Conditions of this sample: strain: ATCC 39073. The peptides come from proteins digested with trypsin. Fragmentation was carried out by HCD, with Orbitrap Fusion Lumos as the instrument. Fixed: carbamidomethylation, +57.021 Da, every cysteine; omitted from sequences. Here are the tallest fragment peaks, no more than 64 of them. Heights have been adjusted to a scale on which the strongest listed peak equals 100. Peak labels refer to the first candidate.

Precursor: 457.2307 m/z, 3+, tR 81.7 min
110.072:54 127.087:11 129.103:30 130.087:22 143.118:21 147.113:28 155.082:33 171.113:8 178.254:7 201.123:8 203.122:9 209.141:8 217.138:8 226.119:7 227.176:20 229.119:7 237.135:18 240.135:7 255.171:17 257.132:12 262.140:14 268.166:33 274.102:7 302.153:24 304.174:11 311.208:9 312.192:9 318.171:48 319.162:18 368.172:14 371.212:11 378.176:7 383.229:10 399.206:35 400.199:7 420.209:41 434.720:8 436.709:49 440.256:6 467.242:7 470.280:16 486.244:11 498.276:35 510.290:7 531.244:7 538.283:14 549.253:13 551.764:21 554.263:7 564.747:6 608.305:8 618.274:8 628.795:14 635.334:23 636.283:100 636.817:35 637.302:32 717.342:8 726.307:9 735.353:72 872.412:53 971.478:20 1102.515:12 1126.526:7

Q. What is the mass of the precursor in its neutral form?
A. From (m/z − 1.00728) × 3 we get 1368.670 Da.

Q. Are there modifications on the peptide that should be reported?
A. No modification to report.

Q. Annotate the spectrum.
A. {"y1": 147.113, "y2": 262.140, "y3": 319.162, "y4": 420.209, "y5": 549.253, "y6": 636.283, "y7": 735.353, "y8": 872.412, "y8^2": 436.709, "y9": 971.478, "y9^2": 486.244, "y10": 1102.515, "y10^2": 551.764, "y11^2": 608.305, "y12^2": 636.817, "b2": 155.082, "b3": 268.166, "b4": 399.206, "b5": 498.276, "b6": 635.334, "b6^2": 318.171, "y1-18": 129.103, "y1-17": 130.087, "y5-18": 531.244, "y6-18": 618.274, "y7-18": 717.342, "a2": 127.087, "a4": 371.212, "a5": 470.280, "int(GI-28)": 143.118, "int(GI)": 171.113, "int(VH-28)": 209.141, "int(VH)": 237.135, "int(TGD)": 274.102, "int(GIM)": 302.153, "int(MVH)": 368.172, "int(MVHV)": 467.242, "imm. H": 110.072}

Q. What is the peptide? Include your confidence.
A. PGIMVHVSETGDK
Conf.: 99%

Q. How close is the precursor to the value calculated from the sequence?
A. Against the calculated m/z of 457.2309, the error is -0.3 ppm.